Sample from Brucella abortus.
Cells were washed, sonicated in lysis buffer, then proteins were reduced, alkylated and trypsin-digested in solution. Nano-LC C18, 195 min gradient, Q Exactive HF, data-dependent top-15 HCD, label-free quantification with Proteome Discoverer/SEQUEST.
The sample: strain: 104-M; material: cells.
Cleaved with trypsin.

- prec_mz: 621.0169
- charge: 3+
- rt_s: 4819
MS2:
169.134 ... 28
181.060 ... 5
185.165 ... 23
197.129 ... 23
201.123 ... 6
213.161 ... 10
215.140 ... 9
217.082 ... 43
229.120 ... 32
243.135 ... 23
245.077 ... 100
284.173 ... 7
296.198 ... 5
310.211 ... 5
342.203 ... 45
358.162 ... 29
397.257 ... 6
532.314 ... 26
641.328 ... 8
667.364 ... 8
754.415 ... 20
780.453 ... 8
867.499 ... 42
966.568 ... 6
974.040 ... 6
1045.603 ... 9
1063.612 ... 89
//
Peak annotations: b_2 245.077; y_9 1063.612; internal ELV 342.203; a_2 217.082; y_7 867.499; internal VE 229.120; b_3 358.162; internal VP-CO 169.134; y_9 2+ 532.314; internal EL 243.135; internal LV-CO 185.165; internal VP 197.129; y_6 754.415; internal LV 213.161; internal EL-CO 215.140; y_9-H2O 1045.603; y_5 641.328; y_2 284.173; internal VE-CO 201.123; y_3 397.257; y_8 966.568; internal VPV 296.198
Best match: DELVELVPVIIDELHK
Probability correct: 99%
Could also be: nothing close
Modifications: none | Intensity explained: 95% | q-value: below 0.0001 | Protein: Processing protease (BruAb1_0505, Q57EN8) | Position in protein: 307-322 | Species: Brucella abortus | Observed mass: 1860.029 Da | Residues whose order the peaks leave open: D1-E2, V4-V7, D12-E13, H15-K16